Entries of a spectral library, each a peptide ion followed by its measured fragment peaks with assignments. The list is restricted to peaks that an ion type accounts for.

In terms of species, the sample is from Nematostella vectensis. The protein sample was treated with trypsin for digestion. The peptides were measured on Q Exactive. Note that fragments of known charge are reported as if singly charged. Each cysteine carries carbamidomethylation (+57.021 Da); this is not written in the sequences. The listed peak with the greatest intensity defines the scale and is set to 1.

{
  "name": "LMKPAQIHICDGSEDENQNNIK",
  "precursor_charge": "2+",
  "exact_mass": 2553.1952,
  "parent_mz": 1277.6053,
  "moz": [229.093,260.141,297.155,374.237,410.238,488.280,547.298,599.317,616.336,660.378,669.373,730.379,782.458,842.396,859.421,919.517,1032.599,1033.951,1139.494,1147.034,1147.999,1204.557,1230.508,1247.551,1307.654,1522.606,1635.675,1695.776,1754.717,1755.700,1772.763,1885.805,2066.917,2163.948,2180.942,2181.973,2310.060,2391.053,2408.087],
  "int": [0.02,0.03,0.20,0.09,0.11,0.13,0.10,0.02,0.03,0.08,0.08,0.08,0.17,0.03,0.26,0.26,0.29,0.02,0.04,0.04,0.18,0.12,0.03,0.46,0.37,0.34,0.20,0.21,0.03,0.04,0.50,0.09,0.03,0.29,0.03,1.00,0.33,0.07,0.23],
  "ion": ["int. NN","int. MK","int. PAQ","y3","int. PAQI","y4","int. PAQIH","y5-17","y5","int. PAQIHI","b6","y6","b7","y7-17","y7","b8","b9","b18^2+","b20-17^2+","y20-17^2+","b20^2+","b21^2+","y11-17","y11","b11","y13","y14","b15","y15-18","y15-17","y15","y16","b18","b19-17","b19","y19","y20","b21-17","b21"]
}
Certainty: near certain